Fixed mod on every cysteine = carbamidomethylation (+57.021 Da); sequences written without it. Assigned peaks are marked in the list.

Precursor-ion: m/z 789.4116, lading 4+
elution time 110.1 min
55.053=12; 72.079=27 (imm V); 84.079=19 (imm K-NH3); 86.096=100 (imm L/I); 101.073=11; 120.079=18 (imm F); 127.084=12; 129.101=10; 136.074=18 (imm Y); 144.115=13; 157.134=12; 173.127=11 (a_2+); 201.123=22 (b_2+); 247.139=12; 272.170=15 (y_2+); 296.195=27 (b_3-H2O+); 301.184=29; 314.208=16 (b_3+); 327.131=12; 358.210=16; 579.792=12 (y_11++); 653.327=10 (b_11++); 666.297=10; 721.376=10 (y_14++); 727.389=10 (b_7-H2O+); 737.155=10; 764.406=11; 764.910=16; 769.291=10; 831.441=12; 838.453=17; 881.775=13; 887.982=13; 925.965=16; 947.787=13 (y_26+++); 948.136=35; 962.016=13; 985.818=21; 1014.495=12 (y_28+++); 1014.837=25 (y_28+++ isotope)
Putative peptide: LSLAQTMYHFISGYTALVAGTEDGVKEPR (prob. 90%)
Mods: none | Formula: C141H220N36O44S | Monoisotopic mass: 3153.5805 Da | Precursor error: +11.7 ppm | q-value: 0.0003 | Stretches of unproven order: A4-I11, S12-T15, A16-V18, A19-E27, P28-R29

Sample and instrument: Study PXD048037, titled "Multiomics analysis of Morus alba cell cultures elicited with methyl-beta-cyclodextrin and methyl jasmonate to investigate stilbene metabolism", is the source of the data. Organism: Morus alba. Sample details: material: suspension culture cells; extract: total protein, phenol extraction, tryptic digest. Proteolysis was carried out with trypsin. The mass spectrometer used was 6550 iFunnel Q-TOF LC/MS, with CID as the fragmentation method.